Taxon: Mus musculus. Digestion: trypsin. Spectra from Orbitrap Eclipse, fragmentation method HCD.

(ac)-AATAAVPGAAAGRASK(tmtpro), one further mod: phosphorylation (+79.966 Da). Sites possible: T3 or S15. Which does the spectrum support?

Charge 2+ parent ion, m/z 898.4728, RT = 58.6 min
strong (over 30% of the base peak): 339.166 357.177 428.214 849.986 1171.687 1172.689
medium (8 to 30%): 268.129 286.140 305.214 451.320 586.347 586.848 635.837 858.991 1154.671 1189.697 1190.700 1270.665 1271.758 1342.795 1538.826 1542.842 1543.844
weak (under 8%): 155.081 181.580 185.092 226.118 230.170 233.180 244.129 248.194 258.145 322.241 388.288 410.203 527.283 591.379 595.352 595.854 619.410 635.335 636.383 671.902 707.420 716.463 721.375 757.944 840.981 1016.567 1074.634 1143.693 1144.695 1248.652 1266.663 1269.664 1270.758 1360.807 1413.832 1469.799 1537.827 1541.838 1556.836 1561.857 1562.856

Site = S15; peptide = (ac)-AATAAVPGAAAGRAS(ph)K(tmtpro). S15, not T3, is consistent with b3 at 286.140, b4 at 357.177 and b5 at 428.214.

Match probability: 99%
Identified fragments: 155.081 = int. PG, 185.092 = b2, 226.118 = int. PGA, 244.129 = int. ATA, 258.145 = a3, 268.129 = b3-H2O, 286.140 = b3, 305.214 = cleaved tag, 339.166 = b4-H2O, 357.177 = b4, 410.203 = b5-H2O, 428.214 = b5, 451.320 = y1, 527.283 = b6, 586.347 = y10-H3PO4 2+, 591.379 = y3-H3PO4, 635.335 = y10 2+, 1074.634 = y9-H3PO4, 1171.687 = y10-H3PO4, 1269.664 = y10, 1270.758 = y11-H3PO4